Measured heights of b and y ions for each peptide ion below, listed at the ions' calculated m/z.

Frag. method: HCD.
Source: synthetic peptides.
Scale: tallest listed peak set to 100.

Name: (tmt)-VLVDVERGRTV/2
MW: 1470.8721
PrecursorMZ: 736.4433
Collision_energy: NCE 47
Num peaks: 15
118.086 3 y1
219.134 10 y2
329.239 100 b1
359.204 8 y6 2+
375.235 10 y3
432.257 19 y4
442.323 59 b2
541.391 15 b3
588.358 12 y5
627.380 5 b9 2+
656.418 86 b4
717.400 5 y6
755.486 12 b5
816.469 11 y7
884.529 14 b6

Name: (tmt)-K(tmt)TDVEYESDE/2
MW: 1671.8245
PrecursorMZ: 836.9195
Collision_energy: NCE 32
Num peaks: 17
148.060 10 y1
263.087 9 y2
350.119 6 y3
479.162 2 y4
516.310 80 b5 2+
587.428 6 b1
597.842 53 b6 2+
642.225 3 y5
662.363 100 b7 2+
688.476 2 b2
705.879 33 b8 2+
763.393 91 b9 2+
803.503 16 b3
902.571 7 b4
1031.614 18 b5
1194.677 5 b6
1323.720 5 b7

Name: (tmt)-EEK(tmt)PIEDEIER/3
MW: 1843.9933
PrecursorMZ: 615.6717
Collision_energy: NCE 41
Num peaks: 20
175.119 83 y1
304.162 8 y2
359.213 24 b1
417.246 23 y3
423.260 31 b3 2+
471.787 6 b4 2+
488.255 27 b2
546.288 61 y4
592.850 16 b6 2+
650.363 100 b7 2+
661.315 18 y5
679.380 11 y9 2+
714.885 41 b8 2+
743.901 6 y10 2+
771.427 3 b9 2+
790.358 10 y6
835.948 9 b10 2+
903.442 5 y7
1000.495 35 y8
1299.720 1 b7

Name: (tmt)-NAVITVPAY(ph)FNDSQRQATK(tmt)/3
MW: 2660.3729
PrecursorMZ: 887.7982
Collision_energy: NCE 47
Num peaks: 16
344.213 71 b1
376.276 22 y1
415.250 100 b2
416.764 1 y5 2+
477.323 15 y2
480.793 1 y6 2+
514.319 74 b3
524.309 9 y7 2+
548.361 12 y3
627.403 32 b4
676.419 8 y4
728.450 19 b5
827.519 3 b6
832.520 1 y5
917.938 1 y13 2+
1047.611 5 y7

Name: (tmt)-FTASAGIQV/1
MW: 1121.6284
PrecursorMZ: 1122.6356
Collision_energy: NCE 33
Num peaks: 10
246.145 5 y2
377.239 30 b1
478.286 35 b2
549.323 44 b3
636.355 60 b4
707.393 46 b5
746.404 3 y8
764.414 100 b6
877.498 57 b7
1005.557 29 b8

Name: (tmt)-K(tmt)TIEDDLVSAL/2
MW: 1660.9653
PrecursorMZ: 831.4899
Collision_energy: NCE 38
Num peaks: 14
132.102 2 y1
203.139 2 y2
290.171 1 y3
523.318 12 b5 2+
580.832 100 b6 2+
587.428 2 b1
637.374 40 b7 2+
686.908 16 b8 2+
688.476 1 b2
730.424 7 b9 2+
1045.629 1 b5
1160.656 9 b6
1273.740 5 b7
1372.809 2 b8

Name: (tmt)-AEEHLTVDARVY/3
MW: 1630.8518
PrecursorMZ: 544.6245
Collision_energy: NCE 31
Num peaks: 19
182.081 7 y1
301.207 2 b1
348.679 89 b4 2+
405.221 14 b5 2+
430.250 13 b2
437.251 1 y3
455.745 15 b6 2+
505.279 2 b7 2+
508.288 53 y4
537.291 2 y9 2+
559.292 84 b3
562.793 8 b8 2+
598.311 1 b9 2+
623.315 26 y5
696.351 52 b4
722.383 29 y6
809.435 3 b5
823.431 100 y7
936.515 30 y8

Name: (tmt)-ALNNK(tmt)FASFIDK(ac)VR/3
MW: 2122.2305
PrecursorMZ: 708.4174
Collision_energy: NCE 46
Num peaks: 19
175.119 66 y1
274.187 10 y2
301.207 66 b1
414.291 25 b2
444.293 100 y3
500.321 19 b5 2+
528.334 19 b3
559.320 9 y4
573.855 12 b6 2+
609.374 14 b7 2+
642.377 16 b4
652.890 18 b8 2+
672.404 7 y5
726.424 4 b9 2+
819.472 6 y6
840.480 6 b11 2+
906.504 10 y7
977.541 10 y8
1124.610 9 y9

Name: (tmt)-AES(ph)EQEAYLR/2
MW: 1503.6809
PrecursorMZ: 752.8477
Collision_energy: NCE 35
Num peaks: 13
175.119 100 y1
288.203 13 y2
301.207 43 b1
430.250 48 b2
451.266 14 y3
522.303 69 y4
651.346 12 y5
779.405 25 y6
854.349 8 b5
908.447 25 y7
983.392 8 b6
1217.492 7 b8
1330.577 3 b9

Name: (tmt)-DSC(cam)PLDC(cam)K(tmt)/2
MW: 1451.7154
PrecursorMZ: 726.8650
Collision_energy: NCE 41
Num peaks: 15
345.197 76 b1
376.276 25 y1
431.239 4 y5 2+
432.229 37 b2
536.306 100 y2
592.260 57 b3
651.333 28 y3
689.313 12 b4
764.417 6 y4
802.397 14 b5
861.470 49 y5
917.424 51 b6
1021.501 8 y6
1077.454 3 b7
1108.533 15 y7

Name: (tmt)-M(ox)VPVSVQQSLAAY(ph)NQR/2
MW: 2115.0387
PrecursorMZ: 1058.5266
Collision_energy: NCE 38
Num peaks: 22
175.119 26 y1
303.178 12 y2
377.206 100 b1
417.220 9 y3
476.274 40 b2
573.327 2 b3
660.250 8 y4
672.395 10 b4
731.287 15 y5
759.427 10 b5
802.324 23 y6
820.893 3 y14 2+
858.496 6 b6
915.408 11 y7
986.554 72 b7
1002.440 23 y8
1130.499 2 y9
1258.558 3 y10
1357.626 10 y11
1444.658 18 y12
1640.779 44 y14
1739.848 4 y15

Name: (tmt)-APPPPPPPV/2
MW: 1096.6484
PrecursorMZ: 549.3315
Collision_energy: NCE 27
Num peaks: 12
215.139 11 y2
301.207 14 b1
312.192 100 y3
398.260 41 b2
409.245 89 y4
495.313 16 b3
506.297 30 y5
592.366 18 b4
603.350 7 y6
689.418 14 b5
786.471 7 b6
797.456 2 y8

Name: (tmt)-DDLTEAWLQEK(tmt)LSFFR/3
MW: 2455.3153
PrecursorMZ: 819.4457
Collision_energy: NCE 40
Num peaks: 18
175.119 83 y1
345.197 60 b1
460.224 100 b2
469.256 16 y3
513.819 20 y6 2+
556.288 23 y4
573.308 27 b3
642.369 14 y8 2+
669.372 15 y5
674.356 24 b4
791.951 18 y10 2+
803.398 76 b5
827.469 14 y11 2+
874.436 97 b6
951.025 13 b12 2+
1060.515 24 b7
1141.609 22 b15 2+
1283.731 16 y8

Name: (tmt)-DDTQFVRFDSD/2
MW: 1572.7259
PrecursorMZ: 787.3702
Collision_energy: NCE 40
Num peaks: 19
134.045 3 y1
221.077 14 y2
345.197 36 b1
460.224 76 b2
483.172 3 y4
546.288 22 b7 2+
561.272 26 b3
619.822 4 b8 2+
639.273 9 y5
677.335 55 b9 2+
689.330 100 b4
720.852 4 b10 2+
738.342 7 y6
836.399 59 b5
885.410 8 y7
935.467 17 b6
1013.469 5 y8
1114.516 41 y9
1229.543 19 y10